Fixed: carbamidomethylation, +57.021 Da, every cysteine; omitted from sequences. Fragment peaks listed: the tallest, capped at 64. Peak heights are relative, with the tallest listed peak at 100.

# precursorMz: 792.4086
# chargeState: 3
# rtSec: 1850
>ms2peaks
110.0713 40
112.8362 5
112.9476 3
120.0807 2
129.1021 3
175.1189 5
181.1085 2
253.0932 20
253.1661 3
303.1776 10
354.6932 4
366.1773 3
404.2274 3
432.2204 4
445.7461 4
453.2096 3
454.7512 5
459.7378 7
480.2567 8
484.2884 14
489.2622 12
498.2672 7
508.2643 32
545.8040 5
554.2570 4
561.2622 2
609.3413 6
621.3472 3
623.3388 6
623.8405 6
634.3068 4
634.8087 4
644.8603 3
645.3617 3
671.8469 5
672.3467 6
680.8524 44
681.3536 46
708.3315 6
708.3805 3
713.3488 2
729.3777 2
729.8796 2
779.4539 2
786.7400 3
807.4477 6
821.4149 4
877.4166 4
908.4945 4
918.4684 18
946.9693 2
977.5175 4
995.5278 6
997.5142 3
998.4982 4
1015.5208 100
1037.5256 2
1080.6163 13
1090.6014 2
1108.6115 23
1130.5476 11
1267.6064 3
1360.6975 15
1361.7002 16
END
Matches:
1) LRVDHSVTSLHDPPLFEEQR - 0.99
PTMs: none
Calculated monoisotopic mass: 2374.2030 Da
Precursor error: +0.4 ppm
Matched intensity: 92%
Bond coverage: 16 of 19
Precursor neutral mass: 2374.204 Da
Order not shown by the fragments: L1-D4
Fragment assignments: 110.0713 -> Imm-H | 120.0807 -> Imm-F | 175.1189 -> y1 | 253.0932 -> internal DH | 253.1661 -> b2-NH3 | 303.1776 -> y2 | 354.6932 -> b6²⁺ | 366.1773 -> internal LHD | 404.2274 -> b7²⁺ | 432.2204 -> y3 | 445.7461 -> b8-H2O²⁺ | 453.2096 -> internal SLHD | 454.7512 -> b8²⁺ | 459.7378 -> y7²⁺ | 484.2884 -> b4 | 489.2622 -> b9-H2O²⁺ | 498.2672 -> b9²⁺ | 508.2643 -> y8²⁺ | 545.8040 -> b10-H2O²⁺ | 561.2622 -> y4 | 621.3472 -> b5 | 623.3388 -> b11²⁺ | 623.8405 -> b11²⁺+i | 634.3068 -> y10²⁺ | 634.8087 -> y10²⁺+i | 671.8469 -> b12-H2O²⁺ | 672.3467 -> b12-H2O²⁺+i | 680.8524 -> b12²⁺ | 681.3536 -> b12²⁺+i | 708.3315 -> y5 | 708.3805 -> b6 | 713.3488 -> internal PPLFEE | 729.3777 -> b13²⁺ | 729.8796 -> b13²⁺+i | 779.4539 -> a7 | 786.7400 -> p-NH3³⁺ | 807.4477 -> b7 | 821.4149 -> y6 | 908.4945 -> b8 | 918.4684 -> y7 | 977.5175 -> b9-H2O | 995.5278 -> b9 | 997.5142 -> y8-H2O | 998.4982 -> y8-NH3 | 1015.5208 -> y8 | 1080.6163 -> a10 | 1090.6014 -> b10-H2O | 1108.6115 -> b10 | 1130.5476 -> y9 | 1267.6064 -> y10 | 1360.6975 -> b12 | 1361.7002 -> b12+i

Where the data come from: Sample from Mus musculus. Conditions of this sample: material: blood plasma. Proteolytic enzyme: trypsin. Fragmentation was done with HCD.